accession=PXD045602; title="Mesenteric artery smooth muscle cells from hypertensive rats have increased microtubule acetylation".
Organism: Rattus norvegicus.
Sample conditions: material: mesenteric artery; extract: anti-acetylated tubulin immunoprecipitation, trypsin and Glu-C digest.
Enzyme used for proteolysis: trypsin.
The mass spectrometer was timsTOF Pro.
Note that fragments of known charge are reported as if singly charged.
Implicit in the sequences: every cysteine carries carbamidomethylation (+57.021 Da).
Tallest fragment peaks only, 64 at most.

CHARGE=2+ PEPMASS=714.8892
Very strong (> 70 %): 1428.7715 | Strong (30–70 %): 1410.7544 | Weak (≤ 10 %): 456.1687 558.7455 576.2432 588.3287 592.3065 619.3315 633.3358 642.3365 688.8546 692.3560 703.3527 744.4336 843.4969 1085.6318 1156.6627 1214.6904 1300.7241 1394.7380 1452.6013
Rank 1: QSGAELVRPGTSVK
Confidence in the match: 0.90
Error: -6.6 ppm | Cleavages seen: 7 of 13 | Observed mass: 1427.764 Da | Termini: one end was not made by the enzyme
Peak annotations: b5-NH3 = 456.1687, y6 = 588.3287, b12 2+ = 592.3065, b13-NH3 2+ = 633.3358, y7 = 744.4336, y8 = 843.4969, y10 = 1085.6318, y11 = 1156.6627, y13 = 1300.7241, prec = 1428.7715